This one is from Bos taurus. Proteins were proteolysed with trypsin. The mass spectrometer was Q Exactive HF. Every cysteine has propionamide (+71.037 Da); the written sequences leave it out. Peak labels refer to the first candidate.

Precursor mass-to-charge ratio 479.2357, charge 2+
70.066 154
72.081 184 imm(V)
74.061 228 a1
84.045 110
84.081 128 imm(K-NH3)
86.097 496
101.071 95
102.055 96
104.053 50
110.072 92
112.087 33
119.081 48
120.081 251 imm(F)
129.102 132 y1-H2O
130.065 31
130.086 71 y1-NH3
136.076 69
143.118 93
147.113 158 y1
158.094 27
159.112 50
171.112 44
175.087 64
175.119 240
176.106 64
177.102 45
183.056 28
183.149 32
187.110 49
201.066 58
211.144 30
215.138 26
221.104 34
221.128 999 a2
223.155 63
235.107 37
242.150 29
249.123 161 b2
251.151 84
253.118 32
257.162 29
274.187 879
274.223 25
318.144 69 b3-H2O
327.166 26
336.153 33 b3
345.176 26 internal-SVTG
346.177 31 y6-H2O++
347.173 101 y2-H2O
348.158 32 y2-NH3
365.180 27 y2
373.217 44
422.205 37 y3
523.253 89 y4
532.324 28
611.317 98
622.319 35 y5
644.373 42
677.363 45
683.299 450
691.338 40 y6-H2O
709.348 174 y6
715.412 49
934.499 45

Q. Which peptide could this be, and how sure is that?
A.
- TFSVTGW[Dioxidation]K, probability 0.90

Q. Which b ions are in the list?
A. b2 and b3.

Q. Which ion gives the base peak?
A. What appears at m/z 221.128 is a2, namely the first 2 residues (TF), charge 1+, minus CO.